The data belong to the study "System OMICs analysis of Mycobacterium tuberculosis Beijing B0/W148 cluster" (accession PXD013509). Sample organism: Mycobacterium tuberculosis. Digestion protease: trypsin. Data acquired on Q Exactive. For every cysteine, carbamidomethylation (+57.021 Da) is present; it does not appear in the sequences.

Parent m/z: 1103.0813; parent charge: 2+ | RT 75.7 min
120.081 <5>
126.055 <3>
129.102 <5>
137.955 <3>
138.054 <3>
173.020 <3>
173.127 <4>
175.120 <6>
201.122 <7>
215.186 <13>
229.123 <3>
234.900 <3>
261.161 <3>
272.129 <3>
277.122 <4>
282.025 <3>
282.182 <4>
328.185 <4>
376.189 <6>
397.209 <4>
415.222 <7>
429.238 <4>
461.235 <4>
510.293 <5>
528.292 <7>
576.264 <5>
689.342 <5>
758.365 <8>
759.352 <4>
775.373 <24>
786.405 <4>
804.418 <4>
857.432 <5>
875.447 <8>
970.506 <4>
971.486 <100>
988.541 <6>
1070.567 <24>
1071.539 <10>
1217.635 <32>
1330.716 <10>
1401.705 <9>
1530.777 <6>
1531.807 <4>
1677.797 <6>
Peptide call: SLVDLFEALFVPVPSGSASNR, 99%
Molecular formula: C100H157N25O31
Error: +0.1 ppm
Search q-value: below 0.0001
Protein: NAD-specific glutamate dehydrogenase (gdh, O53203)
Position in protein: 695-715
Neutral mass: 2204.148 Da
Order not shown by the fragments: S1-L2, V3-D4, L5-F6, P12-V13, P14-A18, S19-N20
Identified fragments: {"971.486": "y10", "1217.635": "y12", "1070.567": "y11", "775.373": "y8", "1330.716": "y13", "875.447": "b8", "201.122": "b2", "415.222": "b4", "175.120": "y1", "376.189": "y3", "1530.777": "y15", "988.541": "b9", "510.293": "b5-H2O", "120.081": "imm(F)", "857.432": "b8-H2O", "786.405": "b7-H2O", "277.122": "int(FE)", "282.182": "b3-H2O", "173.127": "a2", "397.209": "b4-H2O", "804.418": "b7", "261.161": "int(LF)"}